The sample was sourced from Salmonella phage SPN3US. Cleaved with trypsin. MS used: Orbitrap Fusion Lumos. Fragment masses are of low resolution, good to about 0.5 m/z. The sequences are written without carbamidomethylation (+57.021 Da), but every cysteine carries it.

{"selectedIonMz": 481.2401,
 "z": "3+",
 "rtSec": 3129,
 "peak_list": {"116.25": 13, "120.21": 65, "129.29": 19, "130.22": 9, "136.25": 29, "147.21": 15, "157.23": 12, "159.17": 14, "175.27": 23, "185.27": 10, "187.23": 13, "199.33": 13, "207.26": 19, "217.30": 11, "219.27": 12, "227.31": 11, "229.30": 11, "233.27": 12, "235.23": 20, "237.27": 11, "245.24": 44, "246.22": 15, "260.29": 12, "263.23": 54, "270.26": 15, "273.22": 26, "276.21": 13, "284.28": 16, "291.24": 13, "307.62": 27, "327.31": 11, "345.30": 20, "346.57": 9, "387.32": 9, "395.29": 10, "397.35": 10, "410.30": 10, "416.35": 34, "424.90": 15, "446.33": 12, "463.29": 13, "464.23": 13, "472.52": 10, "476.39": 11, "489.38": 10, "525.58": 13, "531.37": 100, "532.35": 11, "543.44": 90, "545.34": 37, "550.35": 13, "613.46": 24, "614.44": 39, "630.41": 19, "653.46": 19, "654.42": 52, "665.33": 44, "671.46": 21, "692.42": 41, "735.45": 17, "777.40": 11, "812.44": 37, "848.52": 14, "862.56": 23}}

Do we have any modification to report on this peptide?
Negative.

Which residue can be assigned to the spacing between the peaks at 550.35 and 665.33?
Measured gap 114.98 versus residue mass 115.03: a match to aspartate (D).

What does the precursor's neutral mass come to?
Subtract 1.00728 from the m/z and multiply the result by 3: 1440.698 Da.

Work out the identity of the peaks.
175.27 → y1
246.22 → y2
345.30 → y3
416.35 → y4
531.37 → y5
630.41 → y6
777.40 → y7
273.22 → b3
387.32 → b4
550.35 → b5
665.33 → b6
812.44 → b7
327.31 → y3-H2O
245.24 → a3
120.21 → imm(F)
136.25 → imm(Y)

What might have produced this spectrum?
KGSNYDFVDAVAR (confidence 0.99)

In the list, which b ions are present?
b3, b4, b5, b6 and b7.

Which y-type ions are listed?
y1, y2, y3, y4, y5, y6 and y7.

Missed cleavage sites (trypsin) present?
1 missed: after K1.